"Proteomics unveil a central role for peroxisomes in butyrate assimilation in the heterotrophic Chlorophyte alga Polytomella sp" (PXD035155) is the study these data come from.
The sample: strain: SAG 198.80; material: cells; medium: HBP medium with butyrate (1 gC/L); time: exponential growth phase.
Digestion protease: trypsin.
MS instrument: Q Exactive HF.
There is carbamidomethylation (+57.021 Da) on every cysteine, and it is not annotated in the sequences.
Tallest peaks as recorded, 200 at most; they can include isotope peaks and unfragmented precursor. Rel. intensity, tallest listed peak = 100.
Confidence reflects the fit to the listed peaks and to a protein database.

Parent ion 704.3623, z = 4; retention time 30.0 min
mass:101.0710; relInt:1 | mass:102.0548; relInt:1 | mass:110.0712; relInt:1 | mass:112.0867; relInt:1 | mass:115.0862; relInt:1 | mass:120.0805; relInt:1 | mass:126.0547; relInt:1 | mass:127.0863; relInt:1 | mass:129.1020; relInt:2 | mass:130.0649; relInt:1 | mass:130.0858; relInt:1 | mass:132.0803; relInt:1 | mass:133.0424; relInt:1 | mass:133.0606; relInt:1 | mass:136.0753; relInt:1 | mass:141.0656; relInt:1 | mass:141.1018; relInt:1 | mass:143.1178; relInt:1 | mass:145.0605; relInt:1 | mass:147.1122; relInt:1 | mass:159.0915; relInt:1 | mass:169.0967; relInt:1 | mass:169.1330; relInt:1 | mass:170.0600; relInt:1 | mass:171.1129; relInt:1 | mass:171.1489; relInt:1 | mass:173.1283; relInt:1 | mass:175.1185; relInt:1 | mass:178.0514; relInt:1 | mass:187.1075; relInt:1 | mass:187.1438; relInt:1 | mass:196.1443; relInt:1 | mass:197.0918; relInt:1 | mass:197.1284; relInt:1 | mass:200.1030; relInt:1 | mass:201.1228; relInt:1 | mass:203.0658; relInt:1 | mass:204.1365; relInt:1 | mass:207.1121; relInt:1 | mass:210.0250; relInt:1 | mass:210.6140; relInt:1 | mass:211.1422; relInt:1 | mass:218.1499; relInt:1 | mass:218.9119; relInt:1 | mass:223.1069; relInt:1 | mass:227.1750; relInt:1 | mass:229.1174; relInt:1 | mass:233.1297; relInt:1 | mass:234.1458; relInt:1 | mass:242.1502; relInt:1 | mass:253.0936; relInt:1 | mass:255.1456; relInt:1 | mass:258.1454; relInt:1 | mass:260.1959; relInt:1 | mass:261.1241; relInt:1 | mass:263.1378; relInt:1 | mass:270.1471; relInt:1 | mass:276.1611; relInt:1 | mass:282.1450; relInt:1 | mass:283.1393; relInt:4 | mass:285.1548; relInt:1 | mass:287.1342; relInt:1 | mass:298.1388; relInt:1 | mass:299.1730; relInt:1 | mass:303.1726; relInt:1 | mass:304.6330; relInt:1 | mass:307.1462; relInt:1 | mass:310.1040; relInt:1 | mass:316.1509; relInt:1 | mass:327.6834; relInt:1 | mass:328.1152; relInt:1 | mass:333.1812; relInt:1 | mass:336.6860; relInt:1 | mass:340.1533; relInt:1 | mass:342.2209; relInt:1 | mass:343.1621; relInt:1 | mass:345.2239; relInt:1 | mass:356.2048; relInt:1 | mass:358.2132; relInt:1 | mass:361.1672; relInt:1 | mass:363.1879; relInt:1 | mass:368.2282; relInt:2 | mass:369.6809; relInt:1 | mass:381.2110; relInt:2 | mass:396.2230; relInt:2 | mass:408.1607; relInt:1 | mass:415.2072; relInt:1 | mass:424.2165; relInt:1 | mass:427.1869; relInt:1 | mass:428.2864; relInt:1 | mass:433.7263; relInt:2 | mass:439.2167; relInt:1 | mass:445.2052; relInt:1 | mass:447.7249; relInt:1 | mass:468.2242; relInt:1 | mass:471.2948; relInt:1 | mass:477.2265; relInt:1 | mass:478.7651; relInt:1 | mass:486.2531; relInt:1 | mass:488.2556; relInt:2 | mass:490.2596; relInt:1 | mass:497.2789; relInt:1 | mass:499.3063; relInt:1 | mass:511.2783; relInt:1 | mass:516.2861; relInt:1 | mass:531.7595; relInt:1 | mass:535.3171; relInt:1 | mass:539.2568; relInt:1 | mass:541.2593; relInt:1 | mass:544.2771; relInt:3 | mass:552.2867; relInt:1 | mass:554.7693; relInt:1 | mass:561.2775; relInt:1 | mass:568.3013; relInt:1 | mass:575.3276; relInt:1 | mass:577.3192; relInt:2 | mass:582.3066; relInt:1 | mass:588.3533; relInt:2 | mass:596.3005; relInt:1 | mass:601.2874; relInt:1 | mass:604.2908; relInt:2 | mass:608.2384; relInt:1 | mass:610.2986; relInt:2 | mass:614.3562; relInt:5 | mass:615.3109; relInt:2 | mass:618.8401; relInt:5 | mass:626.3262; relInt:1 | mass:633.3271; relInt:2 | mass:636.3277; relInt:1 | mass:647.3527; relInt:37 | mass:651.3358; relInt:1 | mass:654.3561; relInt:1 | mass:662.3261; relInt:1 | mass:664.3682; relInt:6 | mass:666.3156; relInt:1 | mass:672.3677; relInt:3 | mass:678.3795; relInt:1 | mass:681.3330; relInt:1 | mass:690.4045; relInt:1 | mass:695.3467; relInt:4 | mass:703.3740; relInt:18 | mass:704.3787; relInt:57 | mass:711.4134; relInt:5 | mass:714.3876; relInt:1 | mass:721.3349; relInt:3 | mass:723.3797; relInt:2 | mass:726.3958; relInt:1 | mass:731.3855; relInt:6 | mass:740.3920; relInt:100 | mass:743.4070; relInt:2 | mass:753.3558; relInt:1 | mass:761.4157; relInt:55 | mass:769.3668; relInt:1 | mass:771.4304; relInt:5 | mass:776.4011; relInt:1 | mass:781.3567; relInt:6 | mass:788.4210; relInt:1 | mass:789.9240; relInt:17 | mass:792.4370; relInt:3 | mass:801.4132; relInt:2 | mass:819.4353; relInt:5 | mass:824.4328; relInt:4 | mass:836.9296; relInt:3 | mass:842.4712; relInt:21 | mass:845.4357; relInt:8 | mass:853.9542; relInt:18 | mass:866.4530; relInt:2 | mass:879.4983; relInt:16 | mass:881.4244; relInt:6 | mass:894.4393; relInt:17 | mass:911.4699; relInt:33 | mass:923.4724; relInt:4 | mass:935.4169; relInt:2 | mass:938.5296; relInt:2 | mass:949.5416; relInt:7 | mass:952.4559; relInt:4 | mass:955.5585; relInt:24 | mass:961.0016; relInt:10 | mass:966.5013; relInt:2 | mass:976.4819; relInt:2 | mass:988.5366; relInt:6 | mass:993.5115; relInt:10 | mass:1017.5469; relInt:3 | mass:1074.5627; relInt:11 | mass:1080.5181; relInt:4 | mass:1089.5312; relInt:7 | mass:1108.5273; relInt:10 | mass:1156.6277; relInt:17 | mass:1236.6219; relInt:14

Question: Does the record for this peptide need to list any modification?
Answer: Nope.

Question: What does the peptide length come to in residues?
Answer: 27 residues.

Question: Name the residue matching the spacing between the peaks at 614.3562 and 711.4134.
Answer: A gap of 97.0572 fits proline (P), residue mass 97.0528.

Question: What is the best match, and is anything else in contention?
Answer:
1. GVQASSHNLVDQVWGSNRPAPPSAALR (secure)

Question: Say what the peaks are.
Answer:
740.3920  y14²⁺
647.3527  y13²⁺
911.4699  y17²⁺
853.9542  y16²⁺
894.4393  b9
789.9240  y15²⁺
879.4983  y9
1074.5627  y20²⁺
961.0016  y18²⁺
1108.5273  b11
993.5115  b10
845.4357  y16-NH3²⁺
881.4244  b17-H2O²⁺
781.3567  b8
731.3855  y14-H2O²⁺
618.8401  y12²⁺
711.4134  y7
614.3562  y6
1017.5469  y19²⁺
976.4819  b10-NH3
633.3271  y24⁴⁺
129.1020  a2
488.2556  b10-H2O²⁺
175.1185  y1
447.7249  b9²⁺
285.1548  b3
169.0967  int. PA
159.0915  imm. W
356.2048  y7²⁺
575.3276  y11²⁺
554.7693  b11²⁺
343.1621  int. VDQ
101.0710  imm. Q
299.1730  y6-NH3²⁺
141.1018  int. PA-CO
110.0712  imm. H
424.2165  int. PPSAA
282.1450  int. PPS
200.1030  int. QA
287.1342  int. QAS
112.0867  imm. R-NH3
145.0605  int. GS